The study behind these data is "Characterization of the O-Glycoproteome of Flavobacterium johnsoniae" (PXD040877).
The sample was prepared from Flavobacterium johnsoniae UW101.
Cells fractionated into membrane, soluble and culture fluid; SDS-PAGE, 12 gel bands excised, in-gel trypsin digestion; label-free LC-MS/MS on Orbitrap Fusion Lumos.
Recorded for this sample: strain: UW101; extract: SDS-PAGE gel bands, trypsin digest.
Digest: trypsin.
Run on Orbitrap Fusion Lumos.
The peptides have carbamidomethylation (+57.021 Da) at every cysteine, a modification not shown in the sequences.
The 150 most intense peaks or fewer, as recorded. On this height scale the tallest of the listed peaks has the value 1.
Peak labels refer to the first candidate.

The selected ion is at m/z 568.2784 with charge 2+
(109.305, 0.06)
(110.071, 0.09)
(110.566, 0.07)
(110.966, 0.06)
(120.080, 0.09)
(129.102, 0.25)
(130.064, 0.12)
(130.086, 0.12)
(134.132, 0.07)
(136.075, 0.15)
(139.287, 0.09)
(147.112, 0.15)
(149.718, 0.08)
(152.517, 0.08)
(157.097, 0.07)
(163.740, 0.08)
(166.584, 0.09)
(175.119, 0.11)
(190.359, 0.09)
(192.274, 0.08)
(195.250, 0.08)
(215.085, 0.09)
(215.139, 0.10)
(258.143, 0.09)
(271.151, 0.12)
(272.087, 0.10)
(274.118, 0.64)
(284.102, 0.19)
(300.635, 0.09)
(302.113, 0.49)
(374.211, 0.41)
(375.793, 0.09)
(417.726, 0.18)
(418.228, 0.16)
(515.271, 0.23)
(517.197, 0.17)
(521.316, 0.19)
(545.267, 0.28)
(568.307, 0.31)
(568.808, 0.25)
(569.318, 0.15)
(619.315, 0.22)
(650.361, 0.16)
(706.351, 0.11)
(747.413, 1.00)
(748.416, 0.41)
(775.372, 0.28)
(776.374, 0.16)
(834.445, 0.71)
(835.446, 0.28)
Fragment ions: 147.112 = y_1, 521.316 = y_4, 650.361 = y_5, 747.413 = y_6, 374.211 = y_6^2, 834.445 = y_7, 417.726 = y_7^2, 302.113 = b_2, 129.102 = y_1-18, 130.086 = y_1-17, 284.102 = b_2-18, 274.118 = a_2, 120.080 = imm. F, 418.228 = y_7^2 iso1, 748.416 = y_6 iso1, 835.446 = y_7 iso1
Proposed peptide: DWSPEAFRK (99%)
Theoretical neutral mass: 1134.5458 Da | Cleavages seen: 5 of 8 | Protein: NADH-quinone oxidoreductase subunit D (nuoD, A5FKI7) | Location: 183-191 | Species: Flavobacterium johnsoniae | Measured neutral mass: 1134.542 Da | Stretches of unproven order: D1-W2, A6-R8